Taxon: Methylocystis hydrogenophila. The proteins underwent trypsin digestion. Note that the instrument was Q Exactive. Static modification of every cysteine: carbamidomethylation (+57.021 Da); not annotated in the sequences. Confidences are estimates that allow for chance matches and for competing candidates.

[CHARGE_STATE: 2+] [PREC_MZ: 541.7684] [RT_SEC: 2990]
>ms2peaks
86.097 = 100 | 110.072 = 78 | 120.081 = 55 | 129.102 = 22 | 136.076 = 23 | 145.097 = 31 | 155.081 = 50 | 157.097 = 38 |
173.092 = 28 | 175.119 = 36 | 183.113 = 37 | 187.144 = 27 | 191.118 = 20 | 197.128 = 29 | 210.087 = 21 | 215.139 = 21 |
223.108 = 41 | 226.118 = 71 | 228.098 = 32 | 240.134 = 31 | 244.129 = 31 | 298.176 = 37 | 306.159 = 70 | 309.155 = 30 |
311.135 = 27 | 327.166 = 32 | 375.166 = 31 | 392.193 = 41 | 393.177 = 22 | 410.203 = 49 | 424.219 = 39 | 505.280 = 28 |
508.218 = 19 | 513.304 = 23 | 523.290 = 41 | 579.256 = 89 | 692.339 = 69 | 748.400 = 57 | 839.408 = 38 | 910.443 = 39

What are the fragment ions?
* 175.12 = y1
* 306.16 = y2
* 508.22 = y4
* 579.26 = y5
* 692.34 = y6
* 839.41 = y7
* 910.44 = y8
* 173.09 = b2
* 244.13 = b3
* 155.08 = b2-H2O
* 226.12 = b3-H2O
* 145.10 = a2
* 86.10 = imm L/I
* 120.08 = imm F

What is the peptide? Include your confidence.
ATAFIASDMR 0.99

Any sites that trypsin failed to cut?
No site was missed.